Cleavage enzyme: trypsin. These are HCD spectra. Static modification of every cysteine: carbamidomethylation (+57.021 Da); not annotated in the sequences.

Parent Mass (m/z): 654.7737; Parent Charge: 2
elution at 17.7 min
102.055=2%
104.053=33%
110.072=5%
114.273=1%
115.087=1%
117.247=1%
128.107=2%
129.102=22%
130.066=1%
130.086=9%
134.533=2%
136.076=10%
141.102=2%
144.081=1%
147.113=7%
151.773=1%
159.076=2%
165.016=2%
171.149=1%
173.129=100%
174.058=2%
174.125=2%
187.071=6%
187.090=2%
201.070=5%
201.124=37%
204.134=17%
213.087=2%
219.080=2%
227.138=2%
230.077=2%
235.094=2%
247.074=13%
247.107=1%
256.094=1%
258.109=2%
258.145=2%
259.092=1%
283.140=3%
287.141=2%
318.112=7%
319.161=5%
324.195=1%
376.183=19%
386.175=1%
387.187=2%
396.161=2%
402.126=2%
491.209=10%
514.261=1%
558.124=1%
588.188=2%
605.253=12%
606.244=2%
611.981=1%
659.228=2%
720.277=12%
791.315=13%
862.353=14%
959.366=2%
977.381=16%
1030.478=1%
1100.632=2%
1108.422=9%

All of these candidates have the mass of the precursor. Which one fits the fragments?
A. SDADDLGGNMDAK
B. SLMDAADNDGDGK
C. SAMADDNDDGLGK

B, i.e. SLMDAADNDGDGK.

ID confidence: 99%
Peaks accounted for: 104.053 is imm. M, 129.102 is y(1)-H2O+, 130.086 is y(1)-NH3+, 147.113 is y(1)+, 159.076 is DA-CO internal, 173.129 is a(2)+, 187.071 is DA internal, 201.124 is b(2)+, 204.134 is y(2)+, 219.080 is MD-CO internal, 230.077 is DN internal, 247.074 is MD internal, 258.109 is DAA internal, 318.112 is MDA internal, 319.161 is y(3)+, 376.183 is y(4)+, 396.161 is y(8)++, 402.126 is DNDG internal, 491.209 is y(5)+, 605.253 is y(6)+, 720.277 is y(7)+, 791.315 is y(8)+, 862.353 is y(9)+, 959.366 is y(10)-H2O+, 977.381 is y(10)+, 1108.422 is y(11)+